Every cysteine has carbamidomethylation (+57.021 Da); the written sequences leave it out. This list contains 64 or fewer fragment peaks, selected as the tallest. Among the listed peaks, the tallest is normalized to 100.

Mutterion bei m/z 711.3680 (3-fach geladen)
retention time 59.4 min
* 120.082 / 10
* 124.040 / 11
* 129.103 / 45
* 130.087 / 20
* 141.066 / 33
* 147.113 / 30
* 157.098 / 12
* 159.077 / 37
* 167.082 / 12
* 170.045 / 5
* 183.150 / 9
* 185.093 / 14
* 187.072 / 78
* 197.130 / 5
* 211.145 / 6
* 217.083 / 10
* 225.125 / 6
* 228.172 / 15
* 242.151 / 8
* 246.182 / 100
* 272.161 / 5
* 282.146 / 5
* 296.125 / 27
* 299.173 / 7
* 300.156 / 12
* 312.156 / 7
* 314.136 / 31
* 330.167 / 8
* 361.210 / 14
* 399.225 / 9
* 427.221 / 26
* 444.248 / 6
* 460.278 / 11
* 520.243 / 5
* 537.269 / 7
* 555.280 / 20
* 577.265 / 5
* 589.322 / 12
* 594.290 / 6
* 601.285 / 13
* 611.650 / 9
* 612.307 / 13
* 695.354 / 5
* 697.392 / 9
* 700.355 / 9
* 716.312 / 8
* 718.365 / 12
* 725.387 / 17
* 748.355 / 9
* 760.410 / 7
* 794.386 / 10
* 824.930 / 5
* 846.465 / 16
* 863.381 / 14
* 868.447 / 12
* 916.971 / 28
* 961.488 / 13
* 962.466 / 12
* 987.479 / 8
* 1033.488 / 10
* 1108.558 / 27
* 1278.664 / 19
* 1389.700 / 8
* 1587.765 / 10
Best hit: GELPSELQGIFDKEEVDVK
Match confidence: very high
PTMs: none | Elemental formula: C94H150N22O34 | Calculated mass: 2131.0685 Da | Matched intensity: 77% | Backbone bonds with an ion: 15 of 18 | From protein: UBX domain-containing protein 2A (UBXN2A, P68543) | Location: 96-114 | Organism: Homo sapiens | Precursor neutral mass: 2131.082 Da | Order not fixed by the main ion series: G1-E2, L7-Q8, G9-I10
Peak labels:
246.182: y2
187.072: b2
129.103: y1-H2O
159.077: a2
314.136: int PSE
147.113: y1
916.971: y16^2+
296.125: int PSE-H2O
1108.558: y9
427.221: int ELPS
555.280: int PSELQ
130.087: y1-NH3
1278.664: y11
846.465: y7
228.172: y2-H2O
185.093: int PS
361.210: y3
961.488: y8
300.156: b3
167.082: int PS-H2O
718.365: y6
868.447: y15^2+
589.322: y5
157.098: int PS-CO
460.278: y4
217.083: int SE
120.082: imm(F)
611.650: y16^3+
183.150: int LP-CO
700.355: y6-H2O
1389.700: y12-NH3
330.167: int SEL
242.151: int LQ
760.410: y13^2+
312.156: int SEL-H2O
299.173: int LQG
211.145: int LP
520.243: int FDKE
282.146: b3-H2O
272.161: a3
695.354: y12-NH3^2+
824.930: y14^2+

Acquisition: The sample derives from Homo sapiens. Digestion was done with trypsin. The technique used to fragment the peptides was HCD.